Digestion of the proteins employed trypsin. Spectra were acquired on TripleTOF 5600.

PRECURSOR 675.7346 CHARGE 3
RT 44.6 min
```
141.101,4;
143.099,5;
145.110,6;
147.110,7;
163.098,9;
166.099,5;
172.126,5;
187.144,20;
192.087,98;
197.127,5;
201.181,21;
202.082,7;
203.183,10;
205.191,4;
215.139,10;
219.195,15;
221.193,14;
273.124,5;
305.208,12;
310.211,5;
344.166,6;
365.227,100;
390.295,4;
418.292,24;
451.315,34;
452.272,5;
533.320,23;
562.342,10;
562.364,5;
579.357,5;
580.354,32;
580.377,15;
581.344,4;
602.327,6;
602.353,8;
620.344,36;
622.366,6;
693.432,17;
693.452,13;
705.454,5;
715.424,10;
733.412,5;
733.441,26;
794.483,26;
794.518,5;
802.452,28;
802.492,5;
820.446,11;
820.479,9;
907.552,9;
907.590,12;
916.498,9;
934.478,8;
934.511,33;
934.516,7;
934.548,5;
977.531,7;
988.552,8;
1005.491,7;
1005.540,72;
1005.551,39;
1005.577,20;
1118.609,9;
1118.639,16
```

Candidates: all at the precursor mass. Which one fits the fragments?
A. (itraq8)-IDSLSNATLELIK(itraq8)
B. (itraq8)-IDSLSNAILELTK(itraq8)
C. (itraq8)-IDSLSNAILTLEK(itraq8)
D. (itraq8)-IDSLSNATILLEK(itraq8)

Best fit: C

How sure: 0.99
Peak annotations:
| m/z | ion |
|---|---|
| 451.315 | y1 |
| 580.354 | y2 |
| 693.452 | y3 |
| 794.483 | y4 |
| 907.590 | y5 |
| 418.292 | b1 |
| 533.320 | b2 |
| 620.344 | b3 |
| 733.441 | b4 |
| 820.479 | b5 |
| 934.516 | b6 |
| 1005.551 | b7 |
| 1118.639 | b8 |
| 562.342 | y2-H2O |
| 602.353 | b3-H2O |
| 715.424 | b4-H2O |
| 802.452 | b5-H2O |
| 916.498 | b6-H2O |
| 390.295 | a1 |